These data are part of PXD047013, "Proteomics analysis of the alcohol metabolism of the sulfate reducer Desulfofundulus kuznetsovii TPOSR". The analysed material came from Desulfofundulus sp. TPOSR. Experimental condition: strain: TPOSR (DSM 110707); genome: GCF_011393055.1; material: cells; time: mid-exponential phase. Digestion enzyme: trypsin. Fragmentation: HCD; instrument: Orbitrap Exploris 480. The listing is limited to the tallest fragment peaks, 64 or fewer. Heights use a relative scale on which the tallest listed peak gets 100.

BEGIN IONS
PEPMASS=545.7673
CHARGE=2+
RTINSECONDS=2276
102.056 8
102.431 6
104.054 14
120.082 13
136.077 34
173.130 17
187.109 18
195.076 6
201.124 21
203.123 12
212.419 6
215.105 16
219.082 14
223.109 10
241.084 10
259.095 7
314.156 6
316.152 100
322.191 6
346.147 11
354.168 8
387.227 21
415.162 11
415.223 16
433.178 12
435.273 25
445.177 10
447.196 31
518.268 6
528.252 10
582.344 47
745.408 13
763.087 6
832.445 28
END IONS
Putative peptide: EESYFFRL - 99%
Theoretical neutral mass: 1089.5131 Da
Explained intensity: 32%
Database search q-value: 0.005
Protein: Methionine--tRNA ligase (metG, A0A1M6HVC8)
Residues: 156-163
Measured neutral mass: 1089.520 Da
Peptide ends: one end was not made by the enzyme
Ion assignments:
102.056 a1+
120.082 immonium F
136.077 immonium Y
241.084 b2-H2O+
259.095 b2+
435.273 y3+
582.344 y4+
745.408 y5+
832.445 y6+